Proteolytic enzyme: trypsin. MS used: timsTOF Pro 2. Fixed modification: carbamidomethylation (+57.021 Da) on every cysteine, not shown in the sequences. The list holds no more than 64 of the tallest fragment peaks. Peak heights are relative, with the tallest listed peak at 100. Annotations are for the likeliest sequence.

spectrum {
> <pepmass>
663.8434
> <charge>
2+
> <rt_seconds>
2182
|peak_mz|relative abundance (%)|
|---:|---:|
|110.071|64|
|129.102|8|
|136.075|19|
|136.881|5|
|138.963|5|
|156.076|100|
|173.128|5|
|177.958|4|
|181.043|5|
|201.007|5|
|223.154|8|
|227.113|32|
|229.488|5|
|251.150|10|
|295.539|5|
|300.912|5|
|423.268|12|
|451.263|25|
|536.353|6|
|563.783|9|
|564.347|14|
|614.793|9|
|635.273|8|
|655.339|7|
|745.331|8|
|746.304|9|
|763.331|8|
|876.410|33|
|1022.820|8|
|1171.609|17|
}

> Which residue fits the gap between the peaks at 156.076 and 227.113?
The spacing comes out at 71.037. That corresponds to alanine (A), residue mass 71.037.

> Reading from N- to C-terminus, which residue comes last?
H (histidine).

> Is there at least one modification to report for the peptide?
No, none to report.

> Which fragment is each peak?
imm(H) (110.071), imm(Y) (136.075), y1 (156.076), a2 (173.128), int. LH-CO (223.154), y2 (227.113), int. LH (251.150), a4 (423.268), b4 (451.263), a5 (536.353), y10++ (563.783), b5 (564.347), y6 (635.273), y7-H2O (745.331), y7-NH3 (746.304), y7 (763.331), y8 (876.410), b11 (1171.609)

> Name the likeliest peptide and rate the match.
LSLHIQSASYAH
Match confidence: confident, 99%

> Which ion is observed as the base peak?
m/z 156.076 is identified as y1, representing the last residue (H), charge 1+.

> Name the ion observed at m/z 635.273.
The peak at m/z 635.273 is the ion y6, which here means the last 6 residues (SASYAH), charge 1+.

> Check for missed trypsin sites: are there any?
No missed sites.